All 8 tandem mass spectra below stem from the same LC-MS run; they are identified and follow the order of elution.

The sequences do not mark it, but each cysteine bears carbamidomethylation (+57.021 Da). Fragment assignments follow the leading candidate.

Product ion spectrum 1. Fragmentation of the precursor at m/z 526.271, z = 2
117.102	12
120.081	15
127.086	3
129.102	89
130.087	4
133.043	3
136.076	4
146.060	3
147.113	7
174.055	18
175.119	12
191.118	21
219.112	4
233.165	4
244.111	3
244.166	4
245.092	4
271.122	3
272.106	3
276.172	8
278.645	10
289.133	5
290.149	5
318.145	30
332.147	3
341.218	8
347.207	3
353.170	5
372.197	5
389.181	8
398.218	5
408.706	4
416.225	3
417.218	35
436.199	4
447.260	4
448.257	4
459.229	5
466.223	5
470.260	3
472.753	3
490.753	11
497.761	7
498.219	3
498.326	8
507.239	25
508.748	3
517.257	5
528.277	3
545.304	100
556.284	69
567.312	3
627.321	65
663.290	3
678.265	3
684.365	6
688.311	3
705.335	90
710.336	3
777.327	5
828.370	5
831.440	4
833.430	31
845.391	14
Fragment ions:
- y5, 545.30
- y6, 705.34
- y7++, 417.22
- y7, 833.43
- b4, 507.24
- a2, 191.12
- F immonium, 120.08
- y1, 175.12
- y8++, 490.75
- internal FK, 276.17
- y6++, 353.17
- internal KC, 289.13
- internal FKC, 436.20
- b2, 219.11
- y7-NH3++, 408.71
- b3, 347.21
- y6-NH3, 688.31
- y5-NH3, 528.28
- C(cam) immonium, 133.04
Call: AFKCPSSVR, 0.99
Chemical formula: C45H74N14O13S; Order not shown by the fragments: P5-V8

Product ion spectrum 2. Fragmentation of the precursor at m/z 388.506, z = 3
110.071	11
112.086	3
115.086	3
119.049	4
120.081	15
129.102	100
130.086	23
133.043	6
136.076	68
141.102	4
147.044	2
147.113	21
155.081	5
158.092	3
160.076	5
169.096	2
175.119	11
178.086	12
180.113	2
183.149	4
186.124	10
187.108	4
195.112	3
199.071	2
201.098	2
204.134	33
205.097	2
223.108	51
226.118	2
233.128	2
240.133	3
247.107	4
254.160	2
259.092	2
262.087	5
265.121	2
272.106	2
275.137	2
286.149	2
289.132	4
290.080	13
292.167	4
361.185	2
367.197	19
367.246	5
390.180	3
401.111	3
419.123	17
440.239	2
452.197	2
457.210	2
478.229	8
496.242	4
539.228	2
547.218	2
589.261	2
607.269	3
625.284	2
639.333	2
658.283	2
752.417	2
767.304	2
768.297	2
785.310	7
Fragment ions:
- y1-H2O, 129.10
- Y immonium, 136.08
- a2, 223.11
- y2, 204.13
- y1-NH3, 130.09
- y1, 147.11
- y3, 367.20
- internal CEE, 419.12
- internal CE, 290.08
- y2-H2O, 186.12
- y4-H2O, 478.23
- y6, 785.31
- C(cam) immonium, 133.04
- internal CE-CO, 262.09
- internal YK, 292.17
- y2-NH3, 187.11
- y4, 496.24
- internal KC, 289.13
- y5-H2O, 607.27
- internal CEE-H2O, 401.11
- y7++, 457.21
- b4, 539.23
- y6-H2O, 767.30
- internal YKC, 452.20
- internal EE, 259.09
- internal KCEE, 547.22
- y5, 625.28
- b3-H2O, 361.19
Call: SYKCEEYGK, 0.99
Chemical formula: C50H74N12O18S; Order not shown by the fragments: S1-Y2

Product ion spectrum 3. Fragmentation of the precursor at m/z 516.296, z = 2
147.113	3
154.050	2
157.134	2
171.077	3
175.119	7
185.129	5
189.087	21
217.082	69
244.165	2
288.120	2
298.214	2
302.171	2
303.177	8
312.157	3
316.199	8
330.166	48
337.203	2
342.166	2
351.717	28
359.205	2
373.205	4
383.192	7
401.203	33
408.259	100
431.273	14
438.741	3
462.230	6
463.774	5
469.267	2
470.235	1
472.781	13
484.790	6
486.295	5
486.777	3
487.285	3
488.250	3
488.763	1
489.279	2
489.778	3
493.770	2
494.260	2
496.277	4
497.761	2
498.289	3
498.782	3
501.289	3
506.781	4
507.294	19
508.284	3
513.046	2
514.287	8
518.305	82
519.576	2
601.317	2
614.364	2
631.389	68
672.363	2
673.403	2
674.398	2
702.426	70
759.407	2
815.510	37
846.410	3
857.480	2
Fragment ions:
- y7++, 408.26
- y4, 518.31
- y6, 702.43
- b2, 217.08
- y5, 631.39
- b3, 330.17
- y7, 815.51
- b4, 401.20
- y6++, 351.72
- a2, 189.09
- parent-H2O++, 507.29
- y3, 431.27
- y8++, 472.78
- y2, 303.18
- b5, 514.29
- y5++, 316.20
- y1, 175.12
- b4-H2O, 383.19
- y8-H2O++, 463.77
- internal LA, 185.13
- a5, 486.30
- b5-H2O, 496.28
- b3-H2O, 312.16
- b8, 857.48
- a3, 302.17
- b6, 601.32
- internal LAL, 298.21
- y5-NH3, 614.36
- internal LA-CO, 157.13
Call: SELALSKQR, 0.99
Chemical formula: C43H78N14O15; Order not shown by the fragments: none

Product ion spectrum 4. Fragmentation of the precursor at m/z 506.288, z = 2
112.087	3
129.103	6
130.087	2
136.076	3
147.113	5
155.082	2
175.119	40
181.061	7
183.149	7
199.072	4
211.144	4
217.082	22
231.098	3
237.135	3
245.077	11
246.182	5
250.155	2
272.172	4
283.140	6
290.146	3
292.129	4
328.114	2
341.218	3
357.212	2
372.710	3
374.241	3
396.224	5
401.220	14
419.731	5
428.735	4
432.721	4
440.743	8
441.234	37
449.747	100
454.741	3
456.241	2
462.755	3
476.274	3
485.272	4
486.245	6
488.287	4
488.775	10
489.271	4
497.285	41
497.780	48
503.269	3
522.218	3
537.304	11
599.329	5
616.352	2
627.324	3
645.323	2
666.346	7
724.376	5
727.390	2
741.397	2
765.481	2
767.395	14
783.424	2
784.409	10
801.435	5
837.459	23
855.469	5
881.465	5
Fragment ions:
- y8++, 449.75
- parent-NH3++, 497.78
- parent-H2O++, 497.29
- y1, 175.12
- y8-NH3++, 441.23
- b8, 837.46
- y7++, 401.22
- y7-NH3, 784.41
- y8-H2O++, 440.74
- a2, 183.15
- internal PGQ, 283.14
- y4-NH3, 486.25
- y7, 801.44
- b4, 396.22
- y5-NH3, 599.33
- y8-NH3, 881.47
- b2, 211.14
- y4, 503.27
- y6++, 372.71
- R-NH3 immonium, 112.09
- y2, 290.15
- y7-H2O, 783.42
- b3-H2O, 250.16
- y5, 616.35
- internal PG, 155.08
- y6-NH3, 727.39
Call: LPGQLGRDR, 0.99
Chemical formula: C42H74N16O13; Order not shown by the fragments: G6-R7

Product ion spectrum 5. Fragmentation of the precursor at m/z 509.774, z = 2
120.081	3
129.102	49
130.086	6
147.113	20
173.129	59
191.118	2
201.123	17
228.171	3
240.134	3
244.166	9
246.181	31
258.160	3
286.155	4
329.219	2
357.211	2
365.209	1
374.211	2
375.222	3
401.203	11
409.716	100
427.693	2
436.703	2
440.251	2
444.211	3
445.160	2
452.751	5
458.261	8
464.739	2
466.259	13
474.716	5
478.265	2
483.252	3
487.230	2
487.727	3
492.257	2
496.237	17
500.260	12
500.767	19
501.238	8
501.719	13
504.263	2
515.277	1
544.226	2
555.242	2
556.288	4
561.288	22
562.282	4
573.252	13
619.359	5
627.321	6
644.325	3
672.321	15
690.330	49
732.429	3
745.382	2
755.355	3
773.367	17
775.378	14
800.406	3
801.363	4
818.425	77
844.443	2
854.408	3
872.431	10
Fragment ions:
- y7++, 409.72
- y7, 818.43
- a2, 173.13
- y1-H2O, 129.10
- y6, 690.33
- y2, 246.18
- y5, 561.29
- y1, 147.11
- parent-H2O++, 500.77
- b2, 201.12
- b7, 773.37
- y6-H2O, 672.32
- y8++, 466.26
- y7-NH3++, 401.20
- b8, 872.43
- b4, 458.26
- y1-NH3, 130.09
- b6, 644.33
- y3, 375.22
- internal KEGE, 444.21
- y2-H2O, 228.17
- b7-H2O, 755.36
- b3, 329.22
- a8, 844.44
- y3-H2O, 357.21
- y4, 504.26
- b4-H2O, 440.25
- b5, 515.28
Call: SIKEGEEVK, 0.99
Chemical formula: C43H75N11O17; Order not shown by the fragments: none

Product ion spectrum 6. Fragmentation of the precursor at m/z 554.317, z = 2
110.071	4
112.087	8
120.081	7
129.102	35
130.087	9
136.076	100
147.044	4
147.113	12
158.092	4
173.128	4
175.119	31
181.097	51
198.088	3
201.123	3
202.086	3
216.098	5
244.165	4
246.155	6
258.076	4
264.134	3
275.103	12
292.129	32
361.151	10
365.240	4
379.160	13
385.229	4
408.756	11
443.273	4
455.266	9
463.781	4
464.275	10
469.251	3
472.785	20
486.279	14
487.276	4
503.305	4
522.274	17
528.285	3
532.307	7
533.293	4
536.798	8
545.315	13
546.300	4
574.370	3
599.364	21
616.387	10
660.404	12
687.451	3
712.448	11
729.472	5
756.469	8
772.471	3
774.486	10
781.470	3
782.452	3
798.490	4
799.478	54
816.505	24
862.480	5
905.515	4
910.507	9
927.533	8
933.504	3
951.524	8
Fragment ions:
- Y immonium, 136.08
- y7-NH3, 799.48
- b2, 292.13
- y1, 175.12
- y7, 816.51
- y5-NH3, 599.36
- y8++, 472.79
- y4-NH3, 486.28
- parent-H2O++, 545.32
- b3, 379.16
- b2-NH3, 275.10
- y6-NH3, 712.45
- y7++, 408.76
- y8-NH3++, 464.28
- b3-H2O, 361.15
- y5, 616.39
- y8-NH3, 927.53
- R-NH3 immonium, 112.09
- y2, 246.16
- b7, 862.48
- y6, 729.47
- internal QS, 216.10
- internal SL-CO, 173.13
- y8-H2O++, 463.78
- y4, 503.31
- y1-NH3, 158.09
- y3-NH3, 385.23
- y6++, 365.24
- y7-H2O, 798.49
- internal SL, 201.12
- internal QS-H2O, 198.09
- a2, 264.13
Call: YQSLLTRAR, 0.99
Chemical formula: C48H82N16O14; Order not shown by the fragments: T6-R7

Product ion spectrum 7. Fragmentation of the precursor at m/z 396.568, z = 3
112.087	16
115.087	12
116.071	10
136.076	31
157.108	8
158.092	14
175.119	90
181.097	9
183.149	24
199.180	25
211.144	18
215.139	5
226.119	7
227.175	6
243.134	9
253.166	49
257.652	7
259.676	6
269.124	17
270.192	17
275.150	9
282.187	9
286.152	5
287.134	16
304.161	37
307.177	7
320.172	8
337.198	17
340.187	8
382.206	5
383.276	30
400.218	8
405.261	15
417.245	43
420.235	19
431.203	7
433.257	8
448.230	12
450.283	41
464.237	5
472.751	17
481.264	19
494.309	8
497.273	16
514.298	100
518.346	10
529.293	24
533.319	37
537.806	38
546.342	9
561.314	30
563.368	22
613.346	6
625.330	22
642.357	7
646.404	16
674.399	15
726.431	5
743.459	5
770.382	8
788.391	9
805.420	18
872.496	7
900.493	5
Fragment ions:
- y4, 514.30
- y1, 175.12
- y3, 417.25
- y8++, 537.81
- y2, 304.16
- Y immonium, 136.08
- internal LRYQ, 561.31
- b3, 383.28
- a2, 199.18
- y8-NH3++, 529.29
- internal PL-CO, 183.15
- y5-NH3, 625.33
- y7++, 481.26
- y6, 805.42
- internal PL, 211.14
- y7-NH3++, 472.75
- internal LR, 270.19
- y4-NH3, 497.27
- R-NH3 immonium, 112.09
- a5, 646.40
- y2-NH3, 287.13
- b5, 674.40
- y1-NH3, 158.09
- internal RYQ, 448.23
- a4, 518.35
- internal LE, 243.13
- y6-NH3, 788.39
- b4, 546.34
- internal LRY, 433.26
- y3-NH3, 400.22
- internal RY, 320.17
- y1-H2O, 157.11
- internal PLE, 340.19
- y4++, 257.65
- y5, 642.36
- internal QP, 226.12
- b2, 227.18
- internal LE-CO, 215.14
- y2-H2O, 286.15
Call: LLRYQPLER, 0.99
Chemical formula: C54H90N16O14; Order not shown by the fragments: none

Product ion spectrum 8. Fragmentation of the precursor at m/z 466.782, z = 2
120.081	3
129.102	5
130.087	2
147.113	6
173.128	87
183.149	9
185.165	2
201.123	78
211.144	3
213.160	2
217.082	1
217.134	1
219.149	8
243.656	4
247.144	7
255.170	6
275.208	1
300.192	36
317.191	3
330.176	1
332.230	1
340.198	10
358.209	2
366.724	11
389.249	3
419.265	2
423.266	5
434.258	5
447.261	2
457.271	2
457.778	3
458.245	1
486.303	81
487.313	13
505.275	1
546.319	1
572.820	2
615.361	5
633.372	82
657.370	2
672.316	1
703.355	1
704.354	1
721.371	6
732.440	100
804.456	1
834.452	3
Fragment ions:
- y7, 732.44
- a2, 173.13
- y6, 633.37
- y5, 486.30
- b2, 201.12
- b3, 300.19
- y7++, 366.72
- internal PGGK, 340.20
- internal VF-CO, 219.15
- internal VF, 247.14
- y1, 147.11
- y1-H2O, 129.10
- y8++, 423.27
- y5++, 243.66
- F immonium, 120.08
- y4, 389.25
- parent-H2O++, 457.78
- y6++, 317.19
- b4, 447.26
- y1-NH3, 130.09
- internal LV, 213.16
- a4, 419.27
- internal LV-CO, 185.17
- y7-NH3++, 358.21
- y2, 275.21
- y3, 332.23
Call: SLVFPGGKK, 0.99
Chemical formula: C44H73N11O11; Order not shown by the fragments: none

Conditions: Recorded for this sample: run type: standard. Fragment ions were generated by HCD. Origin: chemical peptide synthesis.